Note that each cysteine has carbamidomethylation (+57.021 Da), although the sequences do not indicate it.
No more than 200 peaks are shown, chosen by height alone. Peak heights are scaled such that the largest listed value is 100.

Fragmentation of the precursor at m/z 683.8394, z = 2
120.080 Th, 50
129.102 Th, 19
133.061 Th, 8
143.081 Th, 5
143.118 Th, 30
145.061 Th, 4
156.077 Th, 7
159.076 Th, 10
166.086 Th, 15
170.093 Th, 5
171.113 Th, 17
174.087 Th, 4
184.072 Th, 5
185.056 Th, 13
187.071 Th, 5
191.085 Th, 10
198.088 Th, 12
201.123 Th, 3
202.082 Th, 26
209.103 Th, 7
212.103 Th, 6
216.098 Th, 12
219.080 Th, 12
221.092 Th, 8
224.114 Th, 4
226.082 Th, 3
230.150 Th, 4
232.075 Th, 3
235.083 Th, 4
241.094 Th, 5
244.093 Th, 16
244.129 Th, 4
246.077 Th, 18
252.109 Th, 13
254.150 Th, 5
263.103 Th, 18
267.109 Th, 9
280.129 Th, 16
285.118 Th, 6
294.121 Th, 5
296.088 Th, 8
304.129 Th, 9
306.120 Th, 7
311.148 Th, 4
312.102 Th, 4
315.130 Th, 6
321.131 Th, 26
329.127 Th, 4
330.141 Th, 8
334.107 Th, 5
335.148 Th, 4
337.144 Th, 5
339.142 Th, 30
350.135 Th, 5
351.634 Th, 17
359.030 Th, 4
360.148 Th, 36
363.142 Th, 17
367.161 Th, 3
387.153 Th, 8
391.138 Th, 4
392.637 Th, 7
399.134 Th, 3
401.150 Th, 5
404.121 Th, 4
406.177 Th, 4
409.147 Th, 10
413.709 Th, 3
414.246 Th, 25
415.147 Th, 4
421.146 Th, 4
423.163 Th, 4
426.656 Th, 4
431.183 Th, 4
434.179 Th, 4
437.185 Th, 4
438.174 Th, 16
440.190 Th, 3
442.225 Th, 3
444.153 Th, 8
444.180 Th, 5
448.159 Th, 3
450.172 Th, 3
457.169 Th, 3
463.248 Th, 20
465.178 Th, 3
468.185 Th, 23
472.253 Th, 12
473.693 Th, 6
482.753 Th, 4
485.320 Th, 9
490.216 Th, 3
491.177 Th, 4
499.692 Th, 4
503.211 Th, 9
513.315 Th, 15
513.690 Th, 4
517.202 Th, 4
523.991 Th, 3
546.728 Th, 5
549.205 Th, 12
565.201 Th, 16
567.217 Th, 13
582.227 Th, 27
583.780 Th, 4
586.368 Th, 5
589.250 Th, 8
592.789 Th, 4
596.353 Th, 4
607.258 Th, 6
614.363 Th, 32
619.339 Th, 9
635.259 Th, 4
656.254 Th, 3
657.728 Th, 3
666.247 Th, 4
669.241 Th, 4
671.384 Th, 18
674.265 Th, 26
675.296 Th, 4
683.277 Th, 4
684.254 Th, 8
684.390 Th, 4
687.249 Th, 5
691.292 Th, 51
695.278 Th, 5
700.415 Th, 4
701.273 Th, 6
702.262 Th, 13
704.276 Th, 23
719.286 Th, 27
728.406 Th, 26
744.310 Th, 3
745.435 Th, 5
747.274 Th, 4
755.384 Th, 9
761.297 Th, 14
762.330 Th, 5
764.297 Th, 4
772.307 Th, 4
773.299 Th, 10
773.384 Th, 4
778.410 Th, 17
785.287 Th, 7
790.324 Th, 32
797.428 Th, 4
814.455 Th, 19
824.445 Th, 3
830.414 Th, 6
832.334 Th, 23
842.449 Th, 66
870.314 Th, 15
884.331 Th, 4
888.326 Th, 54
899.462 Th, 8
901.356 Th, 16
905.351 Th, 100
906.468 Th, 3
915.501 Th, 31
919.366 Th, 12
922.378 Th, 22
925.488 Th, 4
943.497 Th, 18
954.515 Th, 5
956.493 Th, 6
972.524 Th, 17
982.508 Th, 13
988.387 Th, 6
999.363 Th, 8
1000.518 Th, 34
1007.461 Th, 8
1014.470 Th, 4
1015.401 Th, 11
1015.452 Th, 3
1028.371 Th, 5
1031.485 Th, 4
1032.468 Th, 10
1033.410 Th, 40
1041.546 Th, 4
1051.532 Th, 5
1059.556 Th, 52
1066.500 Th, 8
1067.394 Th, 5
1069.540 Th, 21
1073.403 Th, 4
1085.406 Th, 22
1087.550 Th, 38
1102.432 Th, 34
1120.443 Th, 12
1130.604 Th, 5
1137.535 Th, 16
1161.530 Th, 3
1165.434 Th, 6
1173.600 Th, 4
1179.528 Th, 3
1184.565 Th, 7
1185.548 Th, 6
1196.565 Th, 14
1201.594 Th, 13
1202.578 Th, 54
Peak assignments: immonium F 120.080, a2 143.118, y1 166.086, b2 171.113, int. TGG-H2O 198.088, int. TGG 216.098, a3 230.150, y2-NH3 263.103, y2 280.129, int. TGGN 330.141, y3-NH3 350.135, y3 367.161, y4-H2O 406.177, b4 414.246, b10-H2O 2+ 463.248, b10 2+ 472.253, a5 485.320, b5 513.315, a6 586.368, b13-NH3 2+ 592.789, b6-H2O 596.353, b6 614.363, b7 671.384, a8 700.415, b8 728.406, a9 814.455, b9-H2O 824.445, b9 842.449, a10 915.501, b10-H2O 925.488, b10 943.497, a11 972.524, b11-H2O 982.508, b11 1000.518, a12 1059.556, b12-H2O 1069.540, b12 1087.550, a13 1173.600, b13-NH3 1184.565, y12 1196.565, b13 1201.594
Peptide candidates:
  AVSRVTGGNTGSNF (confidence 99%)
Mods: none | Chemical formula: C56H91N19O21 | Theoretical neutral mass: 1365.6637 Da | Share of listed intensity explained: 31% | Bond coverage: 11 of 13 | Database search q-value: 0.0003 | Taxon: Caenorhabditis elegans | Measured neutral mass: 1365.664 Da | Residues whose order the peaks leave open: A1-V2, S3-R4

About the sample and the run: Taxonomy: Caenorhabditis elegans. Conditions of this sample: strain: syp-4::ha(ie29); gfp::cosa-1(meIs8); genotype: HA-tagged SYP-4, GFP-tagged COSA-1; material: meiotic nuclei from germline; time: young adult (48 hours after L1); medium: peptone-enriched nematode growth medium with E. coli OP50; treatment: bait: anti-HA antibody (SYP-4::HA); extract: anti-HA immunoprecipitation, in-gel digestion. Protein cleavage by chymotrypsin.